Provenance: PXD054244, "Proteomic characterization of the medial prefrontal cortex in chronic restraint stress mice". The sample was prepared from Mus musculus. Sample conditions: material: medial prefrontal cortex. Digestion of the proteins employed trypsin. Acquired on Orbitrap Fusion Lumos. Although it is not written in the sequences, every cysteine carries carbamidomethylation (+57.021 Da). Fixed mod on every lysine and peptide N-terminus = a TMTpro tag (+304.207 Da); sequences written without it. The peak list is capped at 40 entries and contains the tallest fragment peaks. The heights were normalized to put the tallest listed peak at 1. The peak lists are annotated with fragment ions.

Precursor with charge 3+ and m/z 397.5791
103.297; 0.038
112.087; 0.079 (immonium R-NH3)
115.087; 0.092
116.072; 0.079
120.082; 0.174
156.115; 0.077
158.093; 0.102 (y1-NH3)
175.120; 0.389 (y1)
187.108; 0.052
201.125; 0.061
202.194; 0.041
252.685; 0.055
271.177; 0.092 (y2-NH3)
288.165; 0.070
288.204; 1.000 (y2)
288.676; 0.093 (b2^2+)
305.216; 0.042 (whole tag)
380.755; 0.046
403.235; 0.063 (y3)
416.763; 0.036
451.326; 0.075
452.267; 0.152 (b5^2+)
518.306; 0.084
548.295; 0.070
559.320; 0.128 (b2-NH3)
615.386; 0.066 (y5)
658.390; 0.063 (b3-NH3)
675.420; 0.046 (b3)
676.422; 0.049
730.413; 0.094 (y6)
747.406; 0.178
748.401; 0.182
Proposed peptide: RDVLDLR
Estimated confidence: 99%
PTMs: only the fixed ones | Calculated monoisotopic mass: 1189.7104 Da | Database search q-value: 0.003 | Protein: Nuclear pore membrane glycoprotein 210 (Nup210, Q9QY81) | Taxon: Mus musculus | Order taken from the database: none